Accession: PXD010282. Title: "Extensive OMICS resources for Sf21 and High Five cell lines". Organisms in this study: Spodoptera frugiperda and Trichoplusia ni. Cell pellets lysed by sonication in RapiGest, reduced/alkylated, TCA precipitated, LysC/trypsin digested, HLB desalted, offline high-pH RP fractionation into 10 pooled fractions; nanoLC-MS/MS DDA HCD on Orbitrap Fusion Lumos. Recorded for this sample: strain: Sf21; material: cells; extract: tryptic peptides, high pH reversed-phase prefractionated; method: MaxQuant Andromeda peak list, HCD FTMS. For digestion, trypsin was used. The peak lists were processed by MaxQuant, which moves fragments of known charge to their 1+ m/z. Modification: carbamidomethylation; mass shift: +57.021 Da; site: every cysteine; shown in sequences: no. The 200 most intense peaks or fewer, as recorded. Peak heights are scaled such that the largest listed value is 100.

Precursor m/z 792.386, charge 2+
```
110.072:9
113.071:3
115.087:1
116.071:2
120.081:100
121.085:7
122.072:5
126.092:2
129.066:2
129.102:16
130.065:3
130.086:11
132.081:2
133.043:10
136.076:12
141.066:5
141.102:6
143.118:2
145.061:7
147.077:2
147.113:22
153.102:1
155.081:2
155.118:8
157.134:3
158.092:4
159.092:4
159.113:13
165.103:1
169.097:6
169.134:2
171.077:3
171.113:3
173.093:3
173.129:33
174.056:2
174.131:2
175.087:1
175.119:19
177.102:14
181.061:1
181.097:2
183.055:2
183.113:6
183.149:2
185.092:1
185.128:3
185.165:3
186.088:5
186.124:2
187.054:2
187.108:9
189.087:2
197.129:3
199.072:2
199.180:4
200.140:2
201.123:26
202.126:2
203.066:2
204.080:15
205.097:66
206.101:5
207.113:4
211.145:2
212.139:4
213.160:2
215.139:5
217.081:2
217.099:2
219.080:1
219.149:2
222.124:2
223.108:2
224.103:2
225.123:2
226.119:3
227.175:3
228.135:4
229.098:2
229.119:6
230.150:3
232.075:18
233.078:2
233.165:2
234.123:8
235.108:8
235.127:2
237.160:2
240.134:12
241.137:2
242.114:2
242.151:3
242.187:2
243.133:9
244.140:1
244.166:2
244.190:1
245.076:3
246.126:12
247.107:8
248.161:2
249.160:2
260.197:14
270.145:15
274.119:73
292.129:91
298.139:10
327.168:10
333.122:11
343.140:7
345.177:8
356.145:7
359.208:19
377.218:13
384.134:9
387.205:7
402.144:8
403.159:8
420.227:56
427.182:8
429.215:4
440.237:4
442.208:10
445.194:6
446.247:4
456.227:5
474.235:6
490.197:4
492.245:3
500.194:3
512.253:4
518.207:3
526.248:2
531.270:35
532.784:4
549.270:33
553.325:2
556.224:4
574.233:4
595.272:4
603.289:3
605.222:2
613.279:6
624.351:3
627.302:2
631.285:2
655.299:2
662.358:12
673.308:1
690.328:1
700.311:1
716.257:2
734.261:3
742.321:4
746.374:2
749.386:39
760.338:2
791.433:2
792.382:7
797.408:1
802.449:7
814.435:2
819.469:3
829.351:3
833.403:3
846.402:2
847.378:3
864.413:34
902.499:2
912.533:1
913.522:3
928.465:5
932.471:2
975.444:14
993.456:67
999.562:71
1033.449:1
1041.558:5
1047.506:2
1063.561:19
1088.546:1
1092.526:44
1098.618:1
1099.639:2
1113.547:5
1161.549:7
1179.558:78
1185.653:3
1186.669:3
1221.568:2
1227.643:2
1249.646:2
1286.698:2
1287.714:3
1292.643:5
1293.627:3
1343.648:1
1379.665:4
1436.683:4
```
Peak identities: y1 +K 147.113; y2 +L 260.197; y3 +C 420.227; y4 +E 549.270; y5 +L 662.358; y6 +S 749.386; y7 +D 864.413; y8 +E 993.456; y9 +V 1092.526; y10 +S 1179.558; y11 +L 1292.643; y12 +S 1379.665; y13 +G 1436.683; b2 +FG 205.097; b3 +S 292.129; b5 +LS 492.245; y1-18 129.102; y1-17 130.086; y2-18 242.187; y7-18 846.402; y8-18 975.444; y10-18 1161.549; b3-18 274.119; b4-18 387.205; b5-18 474.235; a2 177.102; p^2 792.382; internal-GS 145.061; internal-SV-28 159.113; internal-SV-18 169.097; internal-SL-28 173.129; internal-SL-18 183.113; internal-SV 187.108; internal-SL 201.123; internal-DS 203.066; internal-LE-28 215.139; internal-ED-28 217.081; internal-LE-18 225.123; internal-VE 229.119; internal-LE 243.133; internal-ED 245.076; internal-GSLS 345.177; internal-EDSL 445.194; internal-SLEC 490.197; immonium F 120.081; immonium C(cam) 133.043; immonium F iso1 121.085; internal-SL-28 iso1 174.131; internal-SL iso1 202.126; b2 iso1 206.101
Ranking:
1. FGSLSVEDSLECLK: very high, 99%
Modifications: only the fixed ones
Theoretical neutral mass: 1582.7549 Da
Backbone bonds with an ion: 13 of 13
Observed mass: 1582.757 Da